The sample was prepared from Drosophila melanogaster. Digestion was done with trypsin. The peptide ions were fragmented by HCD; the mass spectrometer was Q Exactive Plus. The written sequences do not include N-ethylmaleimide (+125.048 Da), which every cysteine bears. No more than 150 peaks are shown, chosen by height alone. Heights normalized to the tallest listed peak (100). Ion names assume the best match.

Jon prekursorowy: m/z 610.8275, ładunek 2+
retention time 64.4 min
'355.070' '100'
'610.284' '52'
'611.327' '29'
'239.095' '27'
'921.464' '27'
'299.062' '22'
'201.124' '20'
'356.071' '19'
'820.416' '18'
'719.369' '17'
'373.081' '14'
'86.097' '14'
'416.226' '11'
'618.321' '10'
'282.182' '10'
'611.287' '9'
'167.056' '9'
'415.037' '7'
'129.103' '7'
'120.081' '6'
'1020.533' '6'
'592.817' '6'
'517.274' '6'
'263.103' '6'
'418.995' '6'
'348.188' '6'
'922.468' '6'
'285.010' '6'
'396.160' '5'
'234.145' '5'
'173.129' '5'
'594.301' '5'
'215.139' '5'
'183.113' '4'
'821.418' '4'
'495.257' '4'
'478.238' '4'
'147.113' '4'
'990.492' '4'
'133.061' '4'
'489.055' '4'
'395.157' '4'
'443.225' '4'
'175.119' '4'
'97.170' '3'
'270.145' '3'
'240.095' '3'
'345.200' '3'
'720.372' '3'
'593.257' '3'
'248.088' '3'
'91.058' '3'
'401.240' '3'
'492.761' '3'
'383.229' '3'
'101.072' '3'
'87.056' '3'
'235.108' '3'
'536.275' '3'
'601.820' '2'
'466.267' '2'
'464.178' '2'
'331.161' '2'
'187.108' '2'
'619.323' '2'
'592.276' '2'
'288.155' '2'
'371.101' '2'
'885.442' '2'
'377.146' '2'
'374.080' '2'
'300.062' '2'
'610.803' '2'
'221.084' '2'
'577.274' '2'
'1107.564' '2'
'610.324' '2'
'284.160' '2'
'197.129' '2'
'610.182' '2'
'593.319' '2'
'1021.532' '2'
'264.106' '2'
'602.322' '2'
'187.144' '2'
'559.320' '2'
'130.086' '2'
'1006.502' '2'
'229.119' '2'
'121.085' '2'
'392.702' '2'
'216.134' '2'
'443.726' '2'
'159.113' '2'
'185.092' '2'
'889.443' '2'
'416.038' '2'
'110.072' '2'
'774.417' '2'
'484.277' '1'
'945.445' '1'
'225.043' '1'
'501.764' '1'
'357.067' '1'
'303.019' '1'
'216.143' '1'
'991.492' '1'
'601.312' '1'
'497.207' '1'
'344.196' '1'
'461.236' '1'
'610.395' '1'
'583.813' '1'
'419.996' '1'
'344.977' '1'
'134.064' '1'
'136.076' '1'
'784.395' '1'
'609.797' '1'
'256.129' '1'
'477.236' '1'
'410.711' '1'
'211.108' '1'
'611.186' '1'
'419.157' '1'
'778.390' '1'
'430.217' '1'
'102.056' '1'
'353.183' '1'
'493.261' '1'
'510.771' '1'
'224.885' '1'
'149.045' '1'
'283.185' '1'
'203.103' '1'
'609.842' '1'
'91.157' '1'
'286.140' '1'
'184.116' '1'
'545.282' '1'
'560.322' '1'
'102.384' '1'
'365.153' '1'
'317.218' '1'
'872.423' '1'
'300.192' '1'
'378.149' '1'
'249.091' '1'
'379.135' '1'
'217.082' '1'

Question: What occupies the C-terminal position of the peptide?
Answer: R, arginine.

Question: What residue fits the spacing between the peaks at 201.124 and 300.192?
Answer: Gap of 99.068 observed, consistent with residue mass 99.068 for valine (V).

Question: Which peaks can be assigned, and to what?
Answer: 175.119 (y1 +R) | 416.226 (y4 +PGS) | 517.274 (y5 +T) | 618.321 (y6 +T) | 719.369 (y7 +T) | 820.416 (y8 +T) | 410.711 (y8++) | 921.464 (y9 +T) | 461.236 (y9++) | 1020.533 (y10 +V) | 510.771 (y10++) | 1107.564 (y11 +S) | 201.124 (b2 +LS) | 300.192 (b3 +V) | 401.240 (b4 +T) | 501.764 (y10-H2O++) | 545.282 (y11-H2O++) | 183.113 (b2-H2O) | 282.182 (b3-H2O) | 383.229 (b4-H2O) | 484.277 (b5-H2O) | 173.129 (a2) | 601.820 (precursor-H2O++) | 256.129 (int. TPG) | 270.145 (int. SVT-H2O) | 288.155 (int. SVT) | 86.097 (L/I immonium) | 184.116 (b2-H2O 13C) | 283.185 (b3-H2O 13C) | 602.322 (precursor-H2O++ 13C) | 619.323 (y6 13C) | 720.372 (y7 13C) | 821.418 (y8 13C) | 922.468 (y9 13C) | 1021.532 (y10 13C)

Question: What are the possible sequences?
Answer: LSVTTTTTPGSR 0.99

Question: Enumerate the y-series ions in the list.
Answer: y1, y4, y5, y6, y7, y8, y9, y10 and y11.

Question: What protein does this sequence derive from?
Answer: Short stop, isoform H (shot, A1Z9J3), residues 8704 to 8715.